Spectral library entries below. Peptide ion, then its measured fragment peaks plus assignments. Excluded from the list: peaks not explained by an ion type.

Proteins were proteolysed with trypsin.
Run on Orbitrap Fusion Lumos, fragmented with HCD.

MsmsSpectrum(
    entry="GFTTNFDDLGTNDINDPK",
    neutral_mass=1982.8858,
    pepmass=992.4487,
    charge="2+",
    peaks={120.08: (20, "imm F"), 129.10: (24, "y1-18"), 147.11: (15, "y1"), 177.10: (29, "a2"), 205.10: (16, "b2"), 216.10: (14, "internal TN"), 226.16: (13, "y2-18"), 244.17: (100, "y2"), 262.12: (8, "internal NF"), 288.14: (14, "b3-18"), 306.15: (15, "b3"), 359.19: (10, "y3"), 377.15: (11, "internal NFD"), 389.18: (22, "b4-18"), 473.24: (26, "y4"), 503.23: (10, "b5-18"), 504.21: (13, "b5-17"), 586.32: (16, "y5"), 668.31: (7, "b6"), 701.35: (9, "y6"), 815.39: (14, "y7"), 916.44: (15, "y8"), 973.46: (65, "y9"), 1086.54: (23, "y10"), 1201.57: (19, "y11"), 1316.60: (27, "y12"), 1463.67: (11, "y13")}
)
P(correct): 99%